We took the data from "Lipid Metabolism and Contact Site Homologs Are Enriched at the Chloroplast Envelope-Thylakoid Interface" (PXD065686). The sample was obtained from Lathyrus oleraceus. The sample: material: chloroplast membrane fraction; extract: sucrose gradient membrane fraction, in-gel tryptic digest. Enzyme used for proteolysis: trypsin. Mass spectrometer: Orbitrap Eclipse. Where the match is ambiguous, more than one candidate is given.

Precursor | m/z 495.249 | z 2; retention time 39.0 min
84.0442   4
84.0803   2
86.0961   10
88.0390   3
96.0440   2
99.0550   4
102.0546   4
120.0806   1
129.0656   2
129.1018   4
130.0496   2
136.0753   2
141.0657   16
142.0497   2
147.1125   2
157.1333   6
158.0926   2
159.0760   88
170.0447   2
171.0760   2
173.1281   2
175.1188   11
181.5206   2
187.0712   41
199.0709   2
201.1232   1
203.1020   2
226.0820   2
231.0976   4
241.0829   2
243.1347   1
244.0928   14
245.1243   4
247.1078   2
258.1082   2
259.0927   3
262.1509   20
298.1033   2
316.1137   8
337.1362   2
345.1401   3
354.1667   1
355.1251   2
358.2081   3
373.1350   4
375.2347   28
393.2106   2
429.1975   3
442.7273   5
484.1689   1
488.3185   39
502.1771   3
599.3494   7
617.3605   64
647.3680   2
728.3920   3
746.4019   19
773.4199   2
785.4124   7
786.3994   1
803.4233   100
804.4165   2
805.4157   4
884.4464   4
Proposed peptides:
#1 DAGEELLSR [0.99]
Formula: C40H68N12O17
Intensity explained: 87%
Bond coverage: 7 of 8
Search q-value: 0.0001
Source protein: Porphobilinogen deaminase, chloroplastic (HEMC, Q43082)
Residues: 353-361
Organism: Pisum sativum
Precursor neutral mass: 988.483 Da
Order taken from the database: D1-A2
Fragment annotation:
84.0442   4 [imm(E-H2O)]
84.0803   2 [unassigned]
86.0961   10 [imm(L/I)]
88.0390   3 [a1]
96.0440   2 [unassigned]
99.0550   4 [unassigned]
102.0546   4 [imm(E)]
120.0806   1 [unassigned]
129.0656   2 [internal AG]
129.1018   4 [unassigned]
130.0496   2 [unassigned]
136.0753   2 [unassigned]
141.0657   16 [unassigned]
142.0497   2 [unassigned]
147.1125   2 [unassigned]
157.1333   6 [unassigned]
158.0926   2 [y1-NH3]
159.0760   88 [a2]
170.0447   2 [unassigned]
171.0760   2 [unassigned]
173.1281   2 [internal LS-CO]
175.1188   11 [y1]
181.5206   2 [unassigned]
187.0712   41 [b2]
199.0709   2 [unassigned]
201.1232   1 [internal LS]
203.1020   2 [unassigned]
226.0820   2 [b3-H2O]
231.0976   4 [internal EE-CO]
241.0829   2 [internal EE-H2O]
243.1347   1 [internal EL]
244.0928   14 [b3]
245.1243   4 [y2-NH3]
247.1078   2 [unassigned]
258.1082   2 [internal AGE]
259.0927   3 [internal EE]
262.1509   20 [y2]
298.1033   2 [internal GEE-H2O]
316.1137   8 [internal GEE]
337.1362   2 [unassigned]
345.1401   3 [a4]
354.1667   1 [unassigned]
355.1251   2 [b4-H2O]
358.2081   3 [y3-NH3]
373.1350   4 [b4]
375.2347   28 [y3]
393.2106   2 [y7-H2O++]
429.1975   3 [internal GEEL]
442.7273   5 [unassigned]
484.1689   1 [b5-H2O]
488.3185   39 [y4]
502.1771   3 [b5]
599.3494   7 [y5-H2O]
617.3605   64 [y5]
647.3680   2 [unassigned]
728.3920   3 [y6-H2O]
746.4019   19 [y6]
773.4199   2 [unassigned]
785.4124   7 [y7-H2O]
786.3994   1 [y7-NH3]
803.4233   100 [y7]
804.4165   2 [unassigned]
805.4157   4 [unassigned]
884.4464   4 [unassigned]